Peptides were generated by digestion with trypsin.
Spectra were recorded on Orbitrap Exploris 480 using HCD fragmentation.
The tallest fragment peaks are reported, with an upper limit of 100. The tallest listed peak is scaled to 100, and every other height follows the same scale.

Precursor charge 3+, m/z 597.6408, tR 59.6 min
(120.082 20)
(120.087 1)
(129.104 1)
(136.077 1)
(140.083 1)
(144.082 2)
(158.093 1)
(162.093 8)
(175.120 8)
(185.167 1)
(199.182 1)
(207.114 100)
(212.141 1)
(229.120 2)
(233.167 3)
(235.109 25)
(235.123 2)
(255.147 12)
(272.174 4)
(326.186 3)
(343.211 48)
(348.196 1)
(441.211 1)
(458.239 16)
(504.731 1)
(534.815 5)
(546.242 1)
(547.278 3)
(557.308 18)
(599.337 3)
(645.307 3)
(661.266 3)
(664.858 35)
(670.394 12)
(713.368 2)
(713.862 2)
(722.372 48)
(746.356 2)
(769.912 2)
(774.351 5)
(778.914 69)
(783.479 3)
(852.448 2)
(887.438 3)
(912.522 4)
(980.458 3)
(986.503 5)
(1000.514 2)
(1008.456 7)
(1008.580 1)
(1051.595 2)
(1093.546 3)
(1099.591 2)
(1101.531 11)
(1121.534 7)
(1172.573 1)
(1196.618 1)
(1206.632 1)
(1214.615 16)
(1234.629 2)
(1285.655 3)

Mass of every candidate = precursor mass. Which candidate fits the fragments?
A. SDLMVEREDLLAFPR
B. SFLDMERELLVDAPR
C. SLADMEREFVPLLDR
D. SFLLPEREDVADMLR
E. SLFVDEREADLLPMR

Option B, SFLDMERELLVDAPR. The matched b and y ions number 3 for A, 20 for B, 2 for C, 6 for D and 4 for E.

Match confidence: 99%
Annotated peaks: 120.082 [immonium F], 158.093 [y1-NH3], 175.120 [y1], 207.114 [a2], 229.120 [int(LD)], 235.109 [b2], 255.147 [y2-NH3], 272.174 [y2], 326.186 [y3-NH3], 343.211 [y3], 348.196 [b3], 441.211 [y4-NH3], 458.239 [y4], 504.731 [b8++], 534.815 [y9++], 546.242 [int(MERE)], 557.308 [y5], 599.337 [y10++], 664.858 [y11++], 670.394 [y6], 713.368 [y12-H2O++], 713.862 [y12-NH3++], 722.372 [y12++], 769.912 [y13-H2O++], 778.914 [y13++], 783.479 [y7], 852.448 [y14++], 912.522 [y8], 980.458 [a8], 1008.456 [b8], 1051.595 [y9-NH3], 1093.546 [a9], 1121.534 [b9], 1206.632 [a10], 1234.629 [b10]